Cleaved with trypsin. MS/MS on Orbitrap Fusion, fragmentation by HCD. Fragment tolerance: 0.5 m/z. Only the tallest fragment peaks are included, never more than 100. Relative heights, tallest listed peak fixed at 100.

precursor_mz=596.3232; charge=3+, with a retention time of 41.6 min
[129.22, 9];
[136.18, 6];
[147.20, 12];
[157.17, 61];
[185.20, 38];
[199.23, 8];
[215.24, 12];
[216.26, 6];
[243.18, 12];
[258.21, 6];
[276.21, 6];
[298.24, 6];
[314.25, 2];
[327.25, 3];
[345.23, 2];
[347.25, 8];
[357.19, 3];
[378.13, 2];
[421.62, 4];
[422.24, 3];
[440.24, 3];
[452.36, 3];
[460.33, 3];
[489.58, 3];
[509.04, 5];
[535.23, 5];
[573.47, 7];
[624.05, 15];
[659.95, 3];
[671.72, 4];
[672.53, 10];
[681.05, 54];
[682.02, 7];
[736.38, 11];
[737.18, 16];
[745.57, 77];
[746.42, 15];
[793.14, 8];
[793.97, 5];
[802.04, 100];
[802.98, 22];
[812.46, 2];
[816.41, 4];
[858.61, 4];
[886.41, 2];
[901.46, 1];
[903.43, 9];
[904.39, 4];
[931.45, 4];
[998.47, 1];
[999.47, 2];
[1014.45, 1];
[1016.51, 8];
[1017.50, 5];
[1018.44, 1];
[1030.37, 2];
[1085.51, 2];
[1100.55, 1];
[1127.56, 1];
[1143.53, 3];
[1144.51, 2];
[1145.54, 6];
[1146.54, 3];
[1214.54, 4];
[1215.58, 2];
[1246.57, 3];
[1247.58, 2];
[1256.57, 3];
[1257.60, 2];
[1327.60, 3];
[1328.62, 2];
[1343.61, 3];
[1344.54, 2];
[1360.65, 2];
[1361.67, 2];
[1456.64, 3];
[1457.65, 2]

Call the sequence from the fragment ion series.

The precursor at m/z 596.3232 with charge 3+ has a neutral mass of 1785.948 Da.

y series, read from the C-terminus, starting from water plus a proton (19.018):
y1 147.20: +128.18 = K/Q
y2 276.21: +129.01 = E
y3 347.25: +71.04 = A
y4 460.33: +113.08 = L/I
y ion 816.41: +356.08 = a gap (residues unknown)
y ion 903.43: +87.02 = S
y ion 1016.51: +113.08 = L/I
y ion 1145.54: +129.03 = E
y ion 1246.57: +101.03 = T
y ion 1360.65: +114.08 = N
Step from the final y ion to the whole peptide (MH+): 426.31 = a gap (residues unknown)

From the N-terminus, the b series, with one proton (1.007) as its origin:
b2 185.20: +184.19 = a gap that may be A + L/I, or P + S (this step gives no order)
b3 298.24: +113.04 = L/I
b ion 1327.60: +1029.36 = a gap (residues unknown)

The complement of y 1360.65 lies 129.07 from b 298.24: E

Reading, N- to C-terminus: (184.19 Da)LENTELS(356.08 Da)LAE(K/Q) (unresolved stretches are given as masses). L is written for L/I.

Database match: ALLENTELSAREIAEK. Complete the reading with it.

The gap of 184.19 is AL, calculated 184.121.
The gap of 356.08 is ARE, calculated 356.181.
Its calculated mass is 1785.947 Da, and the precursor gives 1785.948.

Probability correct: 0.99
Fragment assignments:
* 129.22 = y1-H2O+
* 147.20 = y1+
* 157.17 = a2+
* 185.20 = b2+
* 258.21 = y2-H2O+
* 276.21 = y2+
* 298.24 = b3+
* 347.25 = y3+
* 452.36 = y8++
* 460.33 = y4+
* 509.04 = y9++
* 573.47 = y10++
* 624.05 = y11++
* 681.05 = y12++
* 736.38 = y13-H2O++
* 737.18 = y13-NH3++
* 745.57 = y6+ or y13++
* 793.14 = y14-H2O++
* 802.04 = y14++
* 816.41 = y7+
* 858.61 = y15++
* 903.43 = y8+
* 904.39 = y8+ isotope
* 1016.51 = y9+
* 1017.50 = y9+ isotope
* 1145.54 = y10+
* 1146.54 = y10+ isotope
* 1246.57 = y11+
* 1247.58 = y11+ isotope
* 1327.60 = b12+
* 1328.62 = b12+ isotope
* 1360.65 = y12+
* 1361.67 = y12+ isotope